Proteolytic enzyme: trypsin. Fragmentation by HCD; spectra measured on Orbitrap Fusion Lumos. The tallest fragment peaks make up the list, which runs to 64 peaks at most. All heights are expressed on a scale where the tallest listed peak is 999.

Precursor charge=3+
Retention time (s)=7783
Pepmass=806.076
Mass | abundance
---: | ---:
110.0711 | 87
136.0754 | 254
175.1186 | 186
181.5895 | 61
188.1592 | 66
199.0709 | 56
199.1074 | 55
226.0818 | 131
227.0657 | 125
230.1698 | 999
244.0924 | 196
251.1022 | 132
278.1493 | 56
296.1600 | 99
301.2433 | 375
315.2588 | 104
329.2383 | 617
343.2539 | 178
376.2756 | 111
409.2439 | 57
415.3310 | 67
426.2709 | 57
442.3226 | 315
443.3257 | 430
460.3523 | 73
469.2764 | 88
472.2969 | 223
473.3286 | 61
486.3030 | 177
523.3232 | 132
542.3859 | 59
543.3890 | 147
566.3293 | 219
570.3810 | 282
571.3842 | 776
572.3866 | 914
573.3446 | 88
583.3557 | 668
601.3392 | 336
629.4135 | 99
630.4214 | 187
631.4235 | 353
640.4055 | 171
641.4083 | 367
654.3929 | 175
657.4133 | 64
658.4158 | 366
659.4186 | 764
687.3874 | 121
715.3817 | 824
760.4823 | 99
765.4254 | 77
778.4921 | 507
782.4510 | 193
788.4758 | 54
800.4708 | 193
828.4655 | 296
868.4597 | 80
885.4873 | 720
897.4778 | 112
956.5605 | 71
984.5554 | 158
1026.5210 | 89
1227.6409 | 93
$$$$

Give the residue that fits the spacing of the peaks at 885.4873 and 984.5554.
Taking the difference yields 99.0681, in agreement with valine (V), residue mass 99.0684.

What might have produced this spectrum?
[TMT6plex]-LEENLGVQDYEDQAPPTIR (99%)

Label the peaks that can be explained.
230.1698 whole tag; 715.3817 b4; 885.4873 b6; 583.3557 y5; 601.3392 b3; 828.4655 b5; 136.0754 imm Y; 472.2969 b2; 566.3293 y5-NH3; 782.4510 y7; 800.4708 a5; 175.1186 y1; 343.2539 b1; 486.3030 y4; 654.3929 y6; 984.5554 b7; 687.3874 a4; 897.4778 y8; 315.2588 a1; 296.1600 int. PPT; 1227.6409 b9; 1026.5210 y9; 469.2764 y4-NH3; 573.3446 a3; 868.4597 b6-NH3; 765.4254 y7-NH3; 956.5605 a7; 409.2439 int. PPTI; 278.1493 int. PPT-H2O

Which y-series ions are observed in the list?
y1, y4, y5, y6, y7, y8 and y9.

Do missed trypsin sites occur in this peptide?
The peptide contains none.

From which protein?
Anion exchange protein (SLC4A1, A0A8D0QBD2), residues 17 to 35; number of other genes with the same peptide: 2.